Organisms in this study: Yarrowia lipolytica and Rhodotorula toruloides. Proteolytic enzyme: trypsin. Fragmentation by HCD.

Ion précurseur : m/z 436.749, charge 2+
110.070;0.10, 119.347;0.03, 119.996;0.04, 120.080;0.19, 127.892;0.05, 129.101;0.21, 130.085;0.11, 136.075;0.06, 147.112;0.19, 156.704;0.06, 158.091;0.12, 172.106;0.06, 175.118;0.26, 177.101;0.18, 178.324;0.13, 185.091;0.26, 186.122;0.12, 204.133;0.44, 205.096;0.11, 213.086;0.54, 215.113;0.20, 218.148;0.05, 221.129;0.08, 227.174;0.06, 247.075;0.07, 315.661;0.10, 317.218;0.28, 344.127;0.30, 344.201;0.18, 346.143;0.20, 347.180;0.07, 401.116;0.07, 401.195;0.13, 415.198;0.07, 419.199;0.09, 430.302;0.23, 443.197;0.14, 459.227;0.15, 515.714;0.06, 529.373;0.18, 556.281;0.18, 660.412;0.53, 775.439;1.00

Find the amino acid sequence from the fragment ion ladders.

The precursor, m/z 436.749 with charge state 2+, has neutral mass 871.483 Da.

In the y series, reading runs from the C-terminus and begins at water plus a proton (19.018):
y1 147.112: +128.094 = K
y2 204.133: +57.021 = G
y3 317.218: +113.085 = L/I
y4 430.302: +113.084 = L/I
y5 529.373: +99.071 = V
y6 660.412: +131.039 = M
y7 775.439: +115.027 = D
Taking the last y ion from MH+ leaves 97.05 = P

b series from the N-terminal end, starting value H+ (1.007):
b2 213.086: +212.079 = a gap that fits D + P (order open)
b3 344.127: +131.041 = M
b4 443.197: +99.070 = V
b5 556.281: +113.084 = L/I
What remains between the final b ion and the whole peptide (MH+, less water)? 298.20 = an unassigned stretch

Result: PDMVLLGK, 871.484 Da (calculated). Caveat: nothing in these steps tells L from I.

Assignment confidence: firm
Labelled peaks: y1 = 147.11, y2 = 204.13, y3 = 317.22, y4 = 430.30, y5 = 529.37, y6 = 660.41, y7 = 775.44, b2 = 213.09, b3 = 344.13, b4 = 443.20, b5 = 556.28, y1-H2O = 129.10, y1-NH3 = 130.09, y2-H2O = 186.12, a2 = 185.09, a4 = 415.20, int LL = 227.17, int DM = 247.08, int MVL = 344.20, int DMV = 346.14, int DMVL = 459.23